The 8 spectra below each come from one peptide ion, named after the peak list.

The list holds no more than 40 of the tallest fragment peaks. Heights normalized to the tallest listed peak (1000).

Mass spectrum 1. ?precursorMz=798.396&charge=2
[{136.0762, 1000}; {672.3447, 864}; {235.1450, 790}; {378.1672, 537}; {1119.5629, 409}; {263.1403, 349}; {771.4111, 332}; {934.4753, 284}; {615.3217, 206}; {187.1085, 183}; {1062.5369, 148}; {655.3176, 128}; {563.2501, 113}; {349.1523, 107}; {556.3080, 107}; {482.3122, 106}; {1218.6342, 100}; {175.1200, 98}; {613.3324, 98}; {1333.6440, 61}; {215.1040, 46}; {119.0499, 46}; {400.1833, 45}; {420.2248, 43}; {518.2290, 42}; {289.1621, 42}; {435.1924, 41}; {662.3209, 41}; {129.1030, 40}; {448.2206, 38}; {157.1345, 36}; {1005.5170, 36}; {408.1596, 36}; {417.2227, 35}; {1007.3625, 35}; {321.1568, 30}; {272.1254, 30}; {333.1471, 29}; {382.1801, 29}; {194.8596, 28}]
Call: YVDVGGAYVGPTQNR
Estimated confidence: 0.99
Molecular formula: C70H106N20O23; Order taken from the database: Y1-V2, P11-T12
Peak assignments: 175.1200 = y1; 289.1621 = y2; 417.2227 = y3; 615.3217 = y5; 672.3447 = y6; 771.4111 = y7; 934.4753 = y8; 1005.5170 = y9; 1062.5369 = y10; 1119.5629 = y11; 1218.6342 = y12; 1333.6440 = y13; 263.1403 = b2; 378.1672 = b3; 662.3209 = b7; 655.3176 = y6-NH3; 235.1450 = a2; 187.1085 = internal VD-CO; 215.1040 = internal VD; 272.1254 = internal DVG; 349.1523 = internal GGAY; 136.0762 = Imm-Y

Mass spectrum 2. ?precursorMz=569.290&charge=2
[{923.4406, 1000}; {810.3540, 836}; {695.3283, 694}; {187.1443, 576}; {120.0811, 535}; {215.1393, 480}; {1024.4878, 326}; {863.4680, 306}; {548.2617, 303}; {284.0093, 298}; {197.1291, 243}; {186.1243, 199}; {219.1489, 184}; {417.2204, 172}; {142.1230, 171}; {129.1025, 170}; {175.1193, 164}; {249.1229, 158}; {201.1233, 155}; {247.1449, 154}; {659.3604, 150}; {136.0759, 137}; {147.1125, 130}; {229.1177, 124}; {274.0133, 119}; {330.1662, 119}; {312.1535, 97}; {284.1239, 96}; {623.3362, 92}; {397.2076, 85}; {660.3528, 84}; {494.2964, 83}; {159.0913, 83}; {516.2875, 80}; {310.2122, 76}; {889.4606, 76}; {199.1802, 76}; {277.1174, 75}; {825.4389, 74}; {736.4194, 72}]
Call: ITLDFMNQR
Estimated confidence: 0.99
Molecular formula: C49H80N14O15S; Order taken from the database: N7-Q8
Peak assignments: 175.1193 = y1; 417.2204 = y3; 548.2617 = y4; 695.3283 = y5; 810.3540 = y6; 923.4406 = y7; 1024.4878 = y8; 215.1393 = b2; 197.1291 = b2-H2O; 310.2122 = b3-H2O; 187.1443 = a2; 201.1233 = internal LD-CO; 229.1177 = internal LD; 312.1535 = internal TLD-H2O; 330.1662 = internal TLD; 120.0811 = Imm-F

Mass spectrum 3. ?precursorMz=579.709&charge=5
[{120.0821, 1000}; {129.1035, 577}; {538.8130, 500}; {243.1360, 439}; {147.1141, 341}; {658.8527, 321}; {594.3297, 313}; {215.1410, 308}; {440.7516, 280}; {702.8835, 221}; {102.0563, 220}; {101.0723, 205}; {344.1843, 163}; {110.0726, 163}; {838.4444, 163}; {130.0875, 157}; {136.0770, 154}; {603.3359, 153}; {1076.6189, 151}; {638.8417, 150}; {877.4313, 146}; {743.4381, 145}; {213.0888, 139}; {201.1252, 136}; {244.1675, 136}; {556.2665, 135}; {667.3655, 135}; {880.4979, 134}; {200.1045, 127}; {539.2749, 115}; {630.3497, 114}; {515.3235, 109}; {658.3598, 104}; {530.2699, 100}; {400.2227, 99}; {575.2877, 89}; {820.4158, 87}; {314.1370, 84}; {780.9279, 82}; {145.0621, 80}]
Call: LETPDFQLFKN(deam)GVAQEPVHLDSPAIK
Estimated confidence: 0.98
Molecular formula: C132H204N32O41; Order taken from the database: L1-E2, P4-D5, F6-K10, G12-V13, P17-V18, S22-I25
Peak assignments: 147.1141 = y1; 515.3235 = y5; 630.3497 = y6; 743.4381 = y7; 880.4979 = y8; 440.7516 = y8 2+; 1076.6189 = y10; 538.8130 = y10 2+; 603.3359 = y11 2+; 667.3655 = y12 2+; 702.8835 = y13 2+; 780.9279 = y15 2+; 838.4444 = y16 2+; 243.1360 = b2; 344.1843 = b3; 556.2665 = b5; 129.1035 = y1-H2O; 130.0875 = y1-NH3; 594.3297 = y11-H2O 2+; 658.3598 = y12-H2O 2+; 658.8527 = y12-NH3 2+; 215.1410 = a2; 200.1045 = internal AQ; 213.0888 = internal PD; 314.1370 = internal TPD; 400.2227 = internal KN(deam)GV; 101.0723 = Imm-Q; 102.0563 = Imm-E; 110.0726 = Imm-H; 120.0821 = Imm-F

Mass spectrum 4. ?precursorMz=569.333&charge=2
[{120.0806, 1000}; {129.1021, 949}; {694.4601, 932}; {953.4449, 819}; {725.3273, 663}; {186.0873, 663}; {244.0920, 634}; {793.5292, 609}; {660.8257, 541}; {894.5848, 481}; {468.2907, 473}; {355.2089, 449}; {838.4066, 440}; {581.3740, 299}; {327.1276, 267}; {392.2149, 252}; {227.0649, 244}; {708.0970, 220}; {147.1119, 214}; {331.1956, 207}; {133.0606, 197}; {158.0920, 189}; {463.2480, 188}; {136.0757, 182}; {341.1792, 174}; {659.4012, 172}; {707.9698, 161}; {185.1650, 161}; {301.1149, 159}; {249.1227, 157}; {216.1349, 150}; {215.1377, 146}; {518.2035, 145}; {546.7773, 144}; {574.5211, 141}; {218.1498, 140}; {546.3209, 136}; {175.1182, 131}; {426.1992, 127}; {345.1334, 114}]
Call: DQTVLILHAK
Estimated confidence: 0.99
Molecular formula: C51H88N14O15; Order taken from the database: D1-Q2
Peak assignments: 147.1119 = y1; 218.1498 = y2; 355.2089 = y3; 468.2907 = y4; 581.3740 = y5; 694.4601 = y6; 793.5292 = y7; 894.5848 = y8; 244.0920 = b2; 129.1021 = y1-H2O; 227.0649 = b2-NH3; 327.1276 = b3-H2O; 426.1992 = b4-H2O

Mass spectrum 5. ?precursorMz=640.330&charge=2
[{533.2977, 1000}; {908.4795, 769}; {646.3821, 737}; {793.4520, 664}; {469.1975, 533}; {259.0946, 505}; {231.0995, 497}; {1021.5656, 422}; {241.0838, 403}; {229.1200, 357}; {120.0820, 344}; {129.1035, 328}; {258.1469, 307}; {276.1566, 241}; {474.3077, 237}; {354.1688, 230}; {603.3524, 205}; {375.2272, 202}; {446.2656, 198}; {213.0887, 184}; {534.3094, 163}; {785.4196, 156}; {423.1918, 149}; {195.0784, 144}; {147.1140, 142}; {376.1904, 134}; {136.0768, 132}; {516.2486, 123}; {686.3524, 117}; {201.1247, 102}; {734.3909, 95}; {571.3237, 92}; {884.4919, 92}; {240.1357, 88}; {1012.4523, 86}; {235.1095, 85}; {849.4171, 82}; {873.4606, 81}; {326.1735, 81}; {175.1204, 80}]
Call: EELDFISAVEK
Estimated confidence: 0.99
Molecular formula: C57H90N12O21; Order taken from the database: none
Peak assignments: 147.1140 = y1; 276.1566 = y2; 375.2272 = y3; 446.2656 = y4; 533.2977 = y5; 646.3821 = y6; 793.4520 = y7; 908.4795 = y8; 1021.5656 = y9; 259.0946 = b2; 129.1035 = y1-H2O; 258.1469 = y2-H2O; 241.0838 = b2-H2O; 354.1688 = b3-H2O; 469.1975 = b4-H2O; 231.0995 = a2; 201.1247 = internal IS; 229.1200 = internal LD; 376.1904 = internal LDF; 120.0820 = Imm-F

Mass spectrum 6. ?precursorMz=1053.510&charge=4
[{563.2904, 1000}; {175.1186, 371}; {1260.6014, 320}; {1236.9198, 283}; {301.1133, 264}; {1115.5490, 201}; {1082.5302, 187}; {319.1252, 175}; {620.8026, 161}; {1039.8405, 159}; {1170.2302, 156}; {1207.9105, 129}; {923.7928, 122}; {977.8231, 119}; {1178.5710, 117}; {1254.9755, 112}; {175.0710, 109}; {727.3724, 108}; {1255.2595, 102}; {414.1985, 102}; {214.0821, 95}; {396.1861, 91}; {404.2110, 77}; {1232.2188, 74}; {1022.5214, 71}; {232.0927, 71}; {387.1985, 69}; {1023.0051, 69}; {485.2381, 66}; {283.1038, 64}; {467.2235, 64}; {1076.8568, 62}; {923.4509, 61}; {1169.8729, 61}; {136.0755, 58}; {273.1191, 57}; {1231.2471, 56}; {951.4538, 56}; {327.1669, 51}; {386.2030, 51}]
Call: SSGSIASNYVQWYQQRPGSAPTTVIYEDNQRPSGVPDR
Estimated confidence: 0.90
Molecular formula: C182H276N54O62; Order taken from the database: N8-Y9, Y13-R16, P17-A20, P21-T22, T23-E27, N29-R31, P32-V35, P36-D37
Peak assignments: 175.1186 = y1; 387.1985 = y3; 727.3724 = y7; 563.2904 = y10 2+; 620.8026 = y11 2+; 414.1985 = y11 3+; 923.4509 = y16 2+; 1022.5214 = y18 2+; 1178.5710 = y22 2+; 977.8231 = y26 3+; 1039.8405 = y27 3+; 1082.5302 = y28 3+; 1115.5490 = y29 3+; 1207.9105 = y31 3+; 1236.9198 = y32 3+; 1260.6014 = y33 3+; 175.0710 = b2; 232.0927 = b3; 319.1252 = b4; 273.1191 = y2-NH3; 214.0821 = b3-H2O; 301.1133 = b4-H2O; 485.2381 = b6-H2O; 386.2030 = internal IASN; 136.0755 = Imm-Y

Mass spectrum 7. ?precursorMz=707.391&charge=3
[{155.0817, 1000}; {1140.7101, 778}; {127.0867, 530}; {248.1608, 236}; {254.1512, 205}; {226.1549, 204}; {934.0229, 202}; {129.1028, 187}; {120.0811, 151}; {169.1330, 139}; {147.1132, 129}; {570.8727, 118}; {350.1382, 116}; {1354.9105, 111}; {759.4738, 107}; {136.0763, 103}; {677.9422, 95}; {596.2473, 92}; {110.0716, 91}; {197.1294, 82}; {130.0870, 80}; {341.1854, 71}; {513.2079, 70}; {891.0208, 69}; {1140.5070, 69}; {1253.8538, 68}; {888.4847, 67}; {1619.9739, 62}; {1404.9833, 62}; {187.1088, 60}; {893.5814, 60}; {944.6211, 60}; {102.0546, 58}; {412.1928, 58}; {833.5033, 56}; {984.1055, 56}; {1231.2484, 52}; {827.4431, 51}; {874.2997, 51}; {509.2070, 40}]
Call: GPVSDFYTLPVGIRTVAVTK
Estimated confidence: 0.90
Molecular formula: C98H158N24O28; Order taken from the database: G1-P2, D5-L9, P10-V18
Peak assignments: 147.1132 = y1; 248.1608 = y2; 1140.7101 = y11; 934.0229 = y17 2+; 155.0817 = b2; 254.1512 = b3; 341.1854 = b4; 129.1028 = y1-H2O; 130.0870 = y1-NH3; 127.0867 = a2; 226.1549 = a3; 169.1330 = internal PV-CO; 187.1088 = internal VS; 197.1294 = internal PV; 350.1382 = internal SDF; 120.0811 = Imm-F; 136.0763 = Imm-Y

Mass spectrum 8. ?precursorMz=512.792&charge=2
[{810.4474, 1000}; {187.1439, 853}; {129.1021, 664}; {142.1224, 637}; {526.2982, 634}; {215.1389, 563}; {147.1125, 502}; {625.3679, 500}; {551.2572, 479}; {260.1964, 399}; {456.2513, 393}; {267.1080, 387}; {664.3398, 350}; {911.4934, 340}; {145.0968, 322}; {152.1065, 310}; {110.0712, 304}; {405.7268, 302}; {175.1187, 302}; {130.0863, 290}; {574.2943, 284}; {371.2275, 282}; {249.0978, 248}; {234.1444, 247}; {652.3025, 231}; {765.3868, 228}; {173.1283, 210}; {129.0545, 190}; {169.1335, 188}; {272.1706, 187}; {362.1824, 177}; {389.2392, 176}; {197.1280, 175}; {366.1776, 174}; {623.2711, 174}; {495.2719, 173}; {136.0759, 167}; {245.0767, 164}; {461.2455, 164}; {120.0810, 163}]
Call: LTGQVHELK
Estimated confidence: 0.99
Molecular formula: C45H77N13O14; Order taken from the database: G3-Q4
Peak assignments: 147.1125 = y1; 260.1964 = y2; 389.2392 = y3; 526.2982 = y4; 625.3679 = y5; 810.4474 = y7; 405.7268 = y7 2+; 911.4934 = y8; 456.2513 = y8 2+; 215.1389 = b2; 765.3868 = b7; 129.1021 = y1-H2O; 130.0863 = y1-NH3; 371.2275 = y3-H2O; 197.1280 = b2-H2O; 187.1439 = a2; 249.0978 = internal HE-H2O; 267.1080 = internal HE; 366.1776 = internal VHE; 110.0712 = Imm-H

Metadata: The sample originates from Homo sapiens. Fragmentation used: HCD.